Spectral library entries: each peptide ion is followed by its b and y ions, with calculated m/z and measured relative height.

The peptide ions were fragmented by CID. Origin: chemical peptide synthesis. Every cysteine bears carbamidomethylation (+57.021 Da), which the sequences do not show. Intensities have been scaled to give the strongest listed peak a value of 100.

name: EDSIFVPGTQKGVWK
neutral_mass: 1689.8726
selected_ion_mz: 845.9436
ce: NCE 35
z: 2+
mz: [245.077, 332.109, 333.192, 432.261, 445.193, 452.256, 489.282, 500.782, 550.317, 592.261, 617.377, 630.317, 679.851, 680.393, 691.330, 723.909, 745.436, 772.891, 788.383, 846.483, 903.505, 946.452, 1000.557, 1074.510, 1099.626, 1202.605, 1246.694, 1259.627, 1358.695, 1359.778, 1446.810, 1544.774, 1561.837]
rel: [1, 1, 2, 1, 2, 1, 2, 5, 1, 3, 1, 1, 1, 1, 5, 17, 1, 1, 1, 1, 3, 1, 100, 1, 12, 1, 8, 1, 3, 3, 1, 1, 1]
annotation: ["b2", "b3", "y2", "y3", "b4", "y8²⁺", "y4", "y9²⁺", "y10²⁺", "b5", "y5", "b12²⁺", "b13²⁺", "y12²⁺", "b6", "y13²⁺", "y6", "b14²⁺", "b7", "y7", "y8", "b9", "y9", "b10", "y10", "b11", "y11", "b12", "b13", "y12", "y13", "b14", "y14"]

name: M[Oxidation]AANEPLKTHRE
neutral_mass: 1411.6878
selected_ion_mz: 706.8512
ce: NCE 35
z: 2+
mz: [219.080, 290.117, 304.162, 404.160, 436.221, 440.754, 441.220, 486.745, 505.275, 533.202, 542.268, 562.296, 597.815, 633.333, 670.363, 743.339, 783.447, 871.434, 880.500, 972.482, 1009.543, 1109.541, 1123.585, 1194.623, 1265.642, 1265.660]
rel: [6, 8, 8, 5, 1, 3, 31, 1, 3, 30, 56, 9, 35, 35, 20, 5, 3, 8, 100, 8, 15, 5, 19, 5, 1, 1]
annotation: ["b2", "b3", "y2", "b4", "b8²⁺", "y7²⁺", "y3", "b9²⁺", "y8²⁺", "b5", "y4", "y9²⁺", "y10²⁺", "y11²⁺", "y5", "b7", "y6", "b8", "y7", "b9", "y8", "b10", "y9", "y10", "b11", "y11"]

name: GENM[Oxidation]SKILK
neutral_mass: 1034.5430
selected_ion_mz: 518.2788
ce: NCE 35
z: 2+
mz: [147.113, 187.071, 251.192, 260.197, 301.114, 368.225, 373.281, 425.247, 448.150, 489.768, 501.376, 588.408, 663.277, 735.443, 776.361, 849.486, 889.445, 978.529]
rel: [5, 2, 3, 36, 3, 7, 11, 16, 9, 26, 97, 8, 4, 9, 22, 1, 100, 1]
annotation: ["y1", "b2", "y4²⁺", "y2", "b3", "y6²⁺", "y3", "y7²⁺", "b4", "y8²⁺", "y4", "y5", "b6", "y6", "b7", "y7", "b8", "y8"]

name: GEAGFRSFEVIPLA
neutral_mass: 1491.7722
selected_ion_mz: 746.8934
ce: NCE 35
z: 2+
mz: [258.108, 300.192, 315.130, 353.169, 413.276, 462.198, 491.225, 512.344, 516.298, 540.759, 597.301, 618.299, 618.343, 641.387, 645.828, 653.861, 702.370, 705.331, 718.383, 788.455, 852.400, 875.487, 981.442, 1031.588, 1080.511, 1178.657, 1193.595, 1235.678, 1290.648, 1306.715]
rel: [1, 38, 1, 1, 7, 1, 1, 1, 1, 3, 7, 1, 1, 1, 16, 1, 14, 1, 1, 1, 1, 1, 2, 1, 15, 1, 100, 1, 1, 1]
annotation: ["b3", "y3", "b4", "b7²⁺", "y4", "b5", "b9²⁺", "y5", "y9²⁺", "b10²⁺", "b11²⁺", "b6", "y11²⁺", "y6", "b12²⁺", "y12²⁺", "b13²⁺", "b7", "y13²⁺", "y7", "b8", "y8", "b9", "y9", "b10", "y10", "b11", "y11", "b12", "y12"]

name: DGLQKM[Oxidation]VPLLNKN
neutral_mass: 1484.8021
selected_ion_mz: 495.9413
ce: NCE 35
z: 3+
mz: [173.056, 244.645, 261.156, 271.650, 286.140, 301.187, 345.168, 349.713, 375.199, 394.702, 399.248, 414.198, 443.229, 472.765, 488.283, 499.771, 536.813, 542.293, 556.313, 601.367, 613.334, 657.384, 677.382, 685.895, 689.329, 698.420, 788.397, 797.488, 885.450, 944.523, 998.534, 1072.618, 1111.618, 1225.661]
rel: [1, 1, 2, 1, 4, 1, 19, 97, 16, 47, 6, 3, 31, 2, 24, 1, 4, 5, 13, 32, 4, 2, 29, 1, 29, 100, 51, 1, 1, 1, 1, 1, 1, 1]
annotation: ["b2", "y4²⁺", "y2", "b5²⁺", "b3", "y5²⁺", "b6²⁺", "y6²⁺", "y3", "b7²⁺", "y7²⁺", "b4", "b8²⁺", "y8²⁺", "y4", "b9²⁺", "y9²⁺", "b5", "b10²⁺", "y5", "b11²⁺", "y11²⁺", "b12²⁺", "y12²⁺", "b6", "y6", "b7", "y7", "b8", "y8", "b9", "y9", "b10", "b11"]

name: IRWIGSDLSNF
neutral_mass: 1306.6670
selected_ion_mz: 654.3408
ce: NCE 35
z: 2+
mz: [270.192, 280.129, 357.208, 367.161, 414.722, 456.272, 471.264, 480.245, 514.780, 569.356, 571.801, 595.272, 597.799, 626.377, 682.304, 713.409, 739.326, 828.436, 852.410, 941.520, 1028.552, 1038.489, 1142.595, 1194.590]
rel: [15, 33, 1, 25, 2, 16, 8, 9, 18, 86, 100, 13, 6, 36, 8, 28, 48, 27, 16, 72, 60, 25, 19, 1]
annotation: ["b2", "y2", "b6²⁺", "y3", "b7²⁺", "b3", "b8²⁺", "y4", "b9²⁺", "b4", "b10²⁺", "y5", "y10²⁺", "b5", "y6", "b6", "y7", "b7", "y8", "b8", "b9", "y9", "b10", "y10"]

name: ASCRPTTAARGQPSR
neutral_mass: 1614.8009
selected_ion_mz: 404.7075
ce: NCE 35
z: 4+
mz: [159.076, 175.119, 180.106, 234.133, 238.108, 244.135, 262.151, 281.491, 286.634, 315.174, 319.107, 337.158, 350.696, 359.204, 381.207, 386.215, 387.682, 421.733, 423.200, 433.241, 452.226, 472.257, 475.208, 486.585, 515.595, 522.781, 536.769, 544.284, 565.280, 571.307, 629.309, 673.309, 721.352, 729.373, 774.356]
rel: [5, 1, 1, 1, 1, 1, 1, 1, 1, 1, 1, 1, 1, 1, 2, 3, 2, 5, 1, 8, 1, 6, 2, 100, 37, 1, 1, 1, 1, 1, 1, 1, 1, 1, 1]
annotation: ["b2", "y1", "y3²⁺", "y6³⁺", "b4²⁺", "y4²⁺", "y2", "y8³⁺", "b5²⁺", "y9³⁺", "b3", "b6²⁺", "y6²⁺", "y3", "y11³⁺", "y7²⁺", "b7²⁺", "y8²⁺", "b8²⁺", "y12³⁺", "b13³⁺", "y9²⁺", "b4", "y13³⁺", "y14³⁺", "y10²⁺", "b10²⁺", "y5", "b11²⁺", "y11²⁺", "b12²⁺", "b6", "b14²⁺", "y13²⁺", "b7"]